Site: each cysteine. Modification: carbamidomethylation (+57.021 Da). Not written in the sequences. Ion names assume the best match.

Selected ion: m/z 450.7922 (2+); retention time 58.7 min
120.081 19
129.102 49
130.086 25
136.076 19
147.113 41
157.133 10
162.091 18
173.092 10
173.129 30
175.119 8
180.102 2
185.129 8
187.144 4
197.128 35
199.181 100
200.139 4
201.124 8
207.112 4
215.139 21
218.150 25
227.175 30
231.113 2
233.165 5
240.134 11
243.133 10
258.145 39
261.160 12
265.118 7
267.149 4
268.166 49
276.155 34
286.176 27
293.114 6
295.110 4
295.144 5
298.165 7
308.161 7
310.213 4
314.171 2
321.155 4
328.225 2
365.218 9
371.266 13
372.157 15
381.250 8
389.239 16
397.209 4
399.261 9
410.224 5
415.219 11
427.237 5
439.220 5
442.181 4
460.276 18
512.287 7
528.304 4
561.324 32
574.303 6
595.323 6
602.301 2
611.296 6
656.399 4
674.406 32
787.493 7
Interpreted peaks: 147.113 = y1 | 276.155 = y2 | 389.239 = y3 | 460.276 = y4 | 561.324 = y5 | 674.406 = y6 | 787.493 = y7 | 227.175 = b2 | 129.102 = y1-H2O | 130.086 = y1-NH3 | 258.145 = y2-H2O | 656.399 = y6-H2O | 199.181 = a2 | 157.133 = int AI-CO | 173.092 = int TA | 185.129 = int AI | 187.144 = int IT-CO | 197.128 = int IT-H2O | 215.139 = int IT | 243.133 = int IE | 268.166 = int ITA-H2O | 286.176 = int ITA | 310.213 = int LIT-H2O | 314.171 = int AIE | 328.225 = int LIT | 399.261 = int LITA | 415.219 = int TAIE
Leading candidate: LLITAIEK
Probability correct: 0.99
Close rivals: none in contention
Modified residues: none; Monoisotopic mass: 899.5692 Da; Bond coverage: 7 of 7; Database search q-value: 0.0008; Source protein: Redox-sensing transcriptional repressor Rex (rex, Q73LF2); Residues: 70-77

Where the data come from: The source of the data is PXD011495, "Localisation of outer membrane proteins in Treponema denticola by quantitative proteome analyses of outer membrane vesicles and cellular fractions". Taxonomy: Treponema denticola ATCC 35405. Proteins were digested with trypsin. Data acquired on Q Exactive.